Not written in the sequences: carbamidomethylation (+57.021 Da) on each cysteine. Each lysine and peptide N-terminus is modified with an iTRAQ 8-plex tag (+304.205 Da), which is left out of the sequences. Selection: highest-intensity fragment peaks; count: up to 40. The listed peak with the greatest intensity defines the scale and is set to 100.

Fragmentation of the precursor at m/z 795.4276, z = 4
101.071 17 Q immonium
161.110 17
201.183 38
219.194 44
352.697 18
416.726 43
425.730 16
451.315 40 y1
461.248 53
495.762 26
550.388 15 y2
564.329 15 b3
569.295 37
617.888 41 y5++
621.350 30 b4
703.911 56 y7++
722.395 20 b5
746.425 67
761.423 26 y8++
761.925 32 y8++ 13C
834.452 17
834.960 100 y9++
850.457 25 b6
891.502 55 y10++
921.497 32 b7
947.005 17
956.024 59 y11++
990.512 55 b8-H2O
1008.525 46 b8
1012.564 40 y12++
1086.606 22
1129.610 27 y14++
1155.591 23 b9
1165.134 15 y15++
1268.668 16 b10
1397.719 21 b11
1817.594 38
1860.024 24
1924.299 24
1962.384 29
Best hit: GTTGTQASFLELFDGDHDKVK (very strong)
Error: -8.2 ppm
Precursor neutral mass: 3177.681 Da
Order taken from the database: G1-T3, G15-D16, H17-K19

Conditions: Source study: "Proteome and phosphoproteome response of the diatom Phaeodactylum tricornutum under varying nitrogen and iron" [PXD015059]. organism=Phaeodactylum tricornutum. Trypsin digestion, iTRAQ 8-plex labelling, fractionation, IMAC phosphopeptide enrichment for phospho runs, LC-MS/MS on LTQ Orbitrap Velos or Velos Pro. Data were collected on LTQ Orbitrap Velos.